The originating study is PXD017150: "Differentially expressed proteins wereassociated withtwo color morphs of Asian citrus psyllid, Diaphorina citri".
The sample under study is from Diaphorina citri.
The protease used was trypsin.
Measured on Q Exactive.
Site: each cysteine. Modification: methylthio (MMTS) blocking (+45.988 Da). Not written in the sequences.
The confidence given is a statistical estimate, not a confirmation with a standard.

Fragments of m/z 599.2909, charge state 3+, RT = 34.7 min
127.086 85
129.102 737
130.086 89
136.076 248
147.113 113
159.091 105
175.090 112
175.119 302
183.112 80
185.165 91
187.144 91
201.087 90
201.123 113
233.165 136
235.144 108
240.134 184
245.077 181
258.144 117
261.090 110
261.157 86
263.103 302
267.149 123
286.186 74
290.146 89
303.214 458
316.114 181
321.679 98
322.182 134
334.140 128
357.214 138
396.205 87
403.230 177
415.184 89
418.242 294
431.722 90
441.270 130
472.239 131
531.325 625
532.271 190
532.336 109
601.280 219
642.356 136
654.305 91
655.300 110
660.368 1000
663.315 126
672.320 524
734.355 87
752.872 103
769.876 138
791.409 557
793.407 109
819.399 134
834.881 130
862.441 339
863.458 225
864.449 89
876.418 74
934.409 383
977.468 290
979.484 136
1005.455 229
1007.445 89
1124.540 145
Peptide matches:
  KEVDEAFDAMEIDRK [confident]
Molecular formula: C76H122N20O28S
Monoisotopic mass: 1794.8458 Da
Explained intensity: 69%
Bonds covered: 13 of 14
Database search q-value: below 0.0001
Organism: Diaphorina citri
Neutral mass: 1794.851 Da
Annotation: y(1)-18 (129.10), y(1)-17 (130.09), y(1) (147.11), EA internal (201.09), b(2)-18 (240.13), DE internal (245.08), b(2) (258.14), ME internal (261.09), FD internal (263.10), y(2)-17 (286.19), y(2) (303.21), DEA internal (316.11), y(5)-18(2+) (321.68), AFD internal (334.14), b(3) (357.21), y(6)(2+) (396.21), VDEA internal (415.18), y(3) (418.24), y(7)(2+) (431.72), b(4) (472.24), y(4) (531.33), b(5) (601.28), y(5)-18 (642.36), b(6)-18 (654.31), b(6)-17 (655.30), y(5) (660.37), b(6) (672.32), y(6) (791.41), b(7) (819.40), y(7) (862.44), b(8) (934.41), y(8) (977.47), b(9) (1005.46), y(9) (1124.54)